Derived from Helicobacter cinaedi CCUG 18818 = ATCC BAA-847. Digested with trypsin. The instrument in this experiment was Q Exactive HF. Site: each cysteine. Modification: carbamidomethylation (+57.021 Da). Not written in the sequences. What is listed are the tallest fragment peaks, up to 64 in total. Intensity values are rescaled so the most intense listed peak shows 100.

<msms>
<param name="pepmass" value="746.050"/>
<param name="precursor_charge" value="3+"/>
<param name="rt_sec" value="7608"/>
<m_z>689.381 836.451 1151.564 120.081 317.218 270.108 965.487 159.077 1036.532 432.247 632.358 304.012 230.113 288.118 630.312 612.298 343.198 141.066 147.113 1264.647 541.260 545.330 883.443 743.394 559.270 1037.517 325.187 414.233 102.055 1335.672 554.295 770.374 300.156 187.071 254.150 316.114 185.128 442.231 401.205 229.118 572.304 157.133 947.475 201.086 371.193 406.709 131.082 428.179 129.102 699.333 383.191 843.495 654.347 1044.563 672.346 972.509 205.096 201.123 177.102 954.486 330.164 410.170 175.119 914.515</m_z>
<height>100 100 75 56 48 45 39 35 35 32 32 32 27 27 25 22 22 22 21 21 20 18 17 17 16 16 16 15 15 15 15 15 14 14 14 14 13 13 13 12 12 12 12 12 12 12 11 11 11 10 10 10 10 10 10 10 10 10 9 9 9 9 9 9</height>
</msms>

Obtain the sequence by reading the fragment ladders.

A precursor at m/z 746.050 with charge 3+ means a neutral mass of 2235.128 Da.

y series read C-terminus first; origin at water plus a proton (19.018):
y1 147.113: +128.095 = K
y3 317.218: +170.105 = a mass that would fit A + V, or G + L/I
y4 432.247: +115.029 = D
y5 545.330: +113.083 = L/I
y6 632.358: +87.028 = S
y7 689.381: +57.023 = G
y8 836.451: +147.070 = F
y9 965.487: +129.036 = E
y10 1036.532: +71.045 = A
y11 1151.564: +115.032 = D
y12 1264.647: +113.083 = L/I
y13 1335.672: +71.025 = A
Step from the last y ion to MH+: 900.46 = an open gap

b ions, from the N-terminus, starting at a proton (1.007):
b2 159.077: +158.070 = a mass that would fit A + S, or G + T
b3 288.118: +129.041 = E
b4 401.205: +113.087 = L/I
b6 559.270: +158.065 = a mass that would fit A + S, or G + T
b7 630.312: +71.042 = A
b8 743.394: +113.082 = L/I
b ion 972.509: +229.115 = a mass that would fit Q + T

From b 743.394, y 1335.672 and the neutral mass: 158.08 = a mass that would fit A + S, or G + T

That gives <158.070>EL<158.065>AL<158.08>ALDAEFGSLD<170.105>K; these steps do not settle the rest. L is written for L/I.

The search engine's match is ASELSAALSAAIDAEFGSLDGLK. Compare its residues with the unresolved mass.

158.070 = AS (calculated 158.069)
158.065 = SA (calculated 158.069)
158.08 = SA (calculated 158.069)
170.105 = GL (calculated 170.106)
Calculated mass 2235.127 Da; observed 2235.128 Da.

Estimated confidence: almost certain
Fragment matches: y7 = 689.381 | y8 = 836.451 | y11 = 1151.564 | Imm-F = 120.081 | y3 = 317.218 | b3-H2O = 270.108 | y9 = 965.487 | b2 = 159.077 | y10 = 1036.532 | y4 = 432.247 | y6 = 632.358 | internal SAA = 230.113 | b3 = 288.118 | b7 = 630.312 | b7-H2O = 612.298 | internal LSAA = 343.198 | b2-H2O = 141.066 | y1 = 147.113 | y12 = 1264.647 | b6-H2O = 541.260 | y5 = 545.330 | b10-H2O = 883.443 | b8 = 743.394 | b6 = 559.270 | y4-H2O = 414.233 | Imm-E = 102.055 | y13 = 1335.672 | internal AID = 300.156 | internal DA = 187.071 | internal DAE = 316.114 | internal AL = 185.128 | b4 = 401.205 | internal ID = 229.118 | internal AL-CO = 157.133 | y9-H2O = 947.475 | internal AE = 201.086 | internal AAID = 371.193 | a2 = 131.082 | y1-H2O = 129.102 | b4-H2O = 383.191 | y7-NH3 = 672.346 | b11 = 972.509 | internal FG = 205.096 | internal LS = 201.123 | internal FG-CO = 177.102 | b11-H2O = 954.486 | internal SEL = 330.164